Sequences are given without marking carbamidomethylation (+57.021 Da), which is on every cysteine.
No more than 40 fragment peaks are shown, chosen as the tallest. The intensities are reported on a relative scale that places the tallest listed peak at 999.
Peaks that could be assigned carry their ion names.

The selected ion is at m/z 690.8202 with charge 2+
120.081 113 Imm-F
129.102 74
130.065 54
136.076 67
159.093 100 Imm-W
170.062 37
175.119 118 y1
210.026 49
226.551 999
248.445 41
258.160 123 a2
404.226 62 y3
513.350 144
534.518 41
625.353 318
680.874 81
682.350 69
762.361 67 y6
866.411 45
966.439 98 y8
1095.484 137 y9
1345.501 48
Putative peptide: WVEGFGWDQTR
Probability: 99%
Mods: none; Formula: C64H85N17O18; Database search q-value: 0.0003; Order not shown by the fragments: W1-V2, G4-F5, G6-D8, Q9-T10

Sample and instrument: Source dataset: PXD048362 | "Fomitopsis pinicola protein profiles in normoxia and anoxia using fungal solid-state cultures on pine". Material from Fomitopsis pinicola was analysed. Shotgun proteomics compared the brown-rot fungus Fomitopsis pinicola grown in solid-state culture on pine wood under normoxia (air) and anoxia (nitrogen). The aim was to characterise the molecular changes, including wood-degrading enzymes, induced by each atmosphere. Digestion: trypsin. Acquisition was done on Orbitrap Exploris 480.